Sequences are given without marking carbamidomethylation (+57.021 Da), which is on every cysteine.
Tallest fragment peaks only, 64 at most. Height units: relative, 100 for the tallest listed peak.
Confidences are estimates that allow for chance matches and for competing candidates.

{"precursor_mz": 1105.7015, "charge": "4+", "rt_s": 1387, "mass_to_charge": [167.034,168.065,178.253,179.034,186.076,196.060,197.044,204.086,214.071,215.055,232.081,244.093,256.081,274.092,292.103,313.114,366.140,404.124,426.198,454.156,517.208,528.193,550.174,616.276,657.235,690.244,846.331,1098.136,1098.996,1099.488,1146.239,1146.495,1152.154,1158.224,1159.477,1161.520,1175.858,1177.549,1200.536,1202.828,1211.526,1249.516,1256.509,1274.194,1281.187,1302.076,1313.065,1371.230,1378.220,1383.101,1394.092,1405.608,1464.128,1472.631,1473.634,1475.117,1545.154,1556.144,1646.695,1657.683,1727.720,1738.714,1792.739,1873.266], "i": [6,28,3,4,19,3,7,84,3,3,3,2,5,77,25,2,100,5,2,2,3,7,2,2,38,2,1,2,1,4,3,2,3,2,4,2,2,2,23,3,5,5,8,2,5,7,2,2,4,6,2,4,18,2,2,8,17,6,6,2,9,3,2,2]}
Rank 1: DQCIVDDITYNVNDTFHK with an N-glycan of about 2223 Da, composition not settled
Conf.: good
Measured neutral mass: 4418.777 Da
Annotation:
m/z 244.093: b2 +DQ
m/z 404.124: b3 +C
m/z 517.208: b4 +I
m/z 616.276: b5 +V
m/z 846.331: b7 +DD
m/z 168.065: HexNAc-2H2O oxonium
m/z 186.076: HexNAc-H2O oxonium
m/z 204.086: HexNAc oxonium
m/z 366.140: HexHexNAc oxonium
m/z 528.193: Hex2HexNAc oxonium
m/z 1098.996: Y0++
m/z 1200.536: Y1++
m/z 1302.076: Y2++
m/z 1383.101: Y3++
m/z 1464.128: Y4++
m/z 1545.154: Y5++
m/z 1099.488: Y0++ isotope

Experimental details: This one is from Homo sapiens. Recorded for this sample: material: blood plasma IgG; clinical group: healthy control. Proteolysis: trypsin. Acquired on Orbitrap Fusion Lumos with HCD.